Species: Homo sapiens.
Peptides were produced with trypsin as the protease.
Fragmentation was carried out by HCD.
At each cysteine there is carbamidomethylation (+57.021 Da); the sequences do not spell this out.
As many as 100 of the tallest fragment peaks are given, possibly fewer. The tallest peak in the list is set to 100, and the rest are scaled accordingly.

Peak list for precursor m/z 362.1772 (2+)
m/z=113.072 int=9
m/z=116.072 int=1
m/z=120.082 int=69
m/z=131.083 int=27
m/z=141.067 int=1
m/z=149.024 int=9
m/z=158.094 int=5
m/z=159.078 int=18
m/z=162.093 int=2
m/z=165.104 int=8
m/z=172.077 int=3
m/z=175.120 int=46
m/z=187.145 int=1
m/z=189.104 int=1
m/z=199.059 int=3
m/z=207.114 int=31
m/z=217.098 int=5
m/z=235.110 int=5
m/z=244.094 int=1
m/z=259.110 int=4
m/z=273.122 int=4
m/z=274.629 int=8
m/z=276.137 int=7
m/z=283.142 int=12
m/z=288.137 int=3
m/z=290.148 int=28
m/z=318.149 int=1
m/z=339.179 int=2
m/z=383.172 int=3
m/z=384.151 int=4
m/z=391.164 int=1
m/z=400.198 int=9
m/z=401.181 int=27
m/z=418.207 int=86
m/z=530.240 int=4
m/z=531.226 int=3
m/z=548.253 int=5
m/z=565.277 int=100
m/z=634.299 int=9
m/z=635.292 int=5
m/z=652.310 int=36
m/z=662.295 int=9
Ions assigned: 175.120 y1+ +R; 290.148 y2+ +D; 418.207 y3+ +Q; 565.277 y4+ +F; 283.142 y4++; 652.310 y5+ +S; 159.078 b2+ +AS; 158.094 y1-NH3+; 273.122 y2-NH3+; 400.198 y3-H2O+; 401.181 y3-NH3+; 548.253 y4-NH3+; 274.629 y4-NH3++; 634.299 y5-H2O+; 318.149 y5-NH3++; 141.067 b2-H2O+; 288.137 b3-H2O+; 531.226 b5-H2O+; 131.083 a2+; 207.114 internal SF-CO; 217.098 internal SF-H2O; 235.110 internal SF; 244.094 internal QD; 276.137 internal FQ; 391.164 internal FQD; 120.082 F immonium
Call: ASFQDR - 99%
Modified residues: none; Calculated mass: 722.3348 Da; Precursor error: +7.0 ppm